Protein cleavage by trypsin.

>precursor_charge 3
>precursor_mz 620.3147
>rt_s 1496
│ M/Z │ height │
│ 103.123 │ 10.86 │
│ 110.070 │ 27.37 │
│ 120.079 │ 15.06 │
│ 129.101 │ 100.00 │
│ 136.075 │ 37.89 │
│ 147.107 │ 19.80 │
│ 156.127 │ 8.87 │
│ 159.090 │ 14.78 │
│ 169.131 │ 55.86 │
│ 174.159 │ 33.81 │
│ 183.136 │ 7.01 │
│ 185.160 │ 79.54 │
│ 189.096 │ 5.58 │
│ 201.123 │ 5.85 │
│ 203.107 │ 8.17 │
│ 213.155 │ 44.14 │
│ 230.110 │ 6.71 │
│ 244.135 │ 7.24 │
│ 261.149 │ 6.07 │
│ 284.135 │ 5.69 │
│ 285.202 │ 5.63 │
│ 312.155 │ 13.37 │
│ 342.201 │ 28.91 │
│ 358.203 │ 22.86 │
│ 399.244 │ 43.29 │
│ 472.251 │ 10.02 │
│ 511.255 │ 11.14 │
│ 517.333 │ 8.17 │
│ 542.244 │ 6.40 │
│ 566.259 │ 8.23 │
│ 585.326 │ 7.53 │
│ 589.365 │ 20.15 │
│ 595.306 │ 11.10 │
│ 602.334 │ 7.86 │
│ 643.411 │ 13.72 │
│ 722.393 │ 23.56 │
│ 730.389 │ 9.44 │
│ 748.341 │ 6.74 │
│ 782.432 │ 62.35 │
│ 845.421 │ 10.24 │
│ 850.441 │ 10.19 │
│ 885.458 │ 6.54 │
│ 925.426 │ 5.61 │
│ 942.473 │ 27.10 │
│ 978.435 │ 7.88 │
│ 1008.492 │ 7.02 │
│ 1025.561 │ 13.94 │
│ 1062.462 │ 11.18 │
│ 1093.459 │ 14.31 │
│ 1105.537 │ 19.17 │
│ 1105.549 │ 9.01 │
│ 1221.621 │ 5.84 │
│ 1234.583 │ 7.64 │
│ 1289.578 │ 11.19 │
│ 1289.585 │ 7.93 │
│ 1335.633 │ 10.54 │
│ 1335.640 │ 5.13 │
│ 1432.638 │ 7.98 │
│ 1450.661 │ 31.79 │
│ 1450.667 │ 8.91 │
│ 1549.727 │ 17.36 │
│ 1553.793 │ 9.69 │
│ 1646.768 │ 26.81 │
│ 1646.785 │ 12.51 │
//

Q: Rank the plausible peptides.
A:
#1 LVPVDTEYGYHLNPNK | 99%

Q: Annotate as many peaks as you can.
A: 110.070 is immonium H, 129.101 is y1-18, 136.075 is immonium Y, 312.155 is internal PVD, 358.203 is y3, 472.251 is y4, 542.244 is internal PVDTE, 722.393 is y6, 885.458 is y7, 942.473 is y8, 1105.537 is y9, 1234.583 is y10, 1335.633 is y11, 1432.638 is y12-18, 1450.661 is y12, 1549.727 is y13, 1646.785 is y14

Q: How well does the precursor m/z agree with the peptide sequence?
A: The error is -2.1 ppm, given a calculated m/z of 620.3160.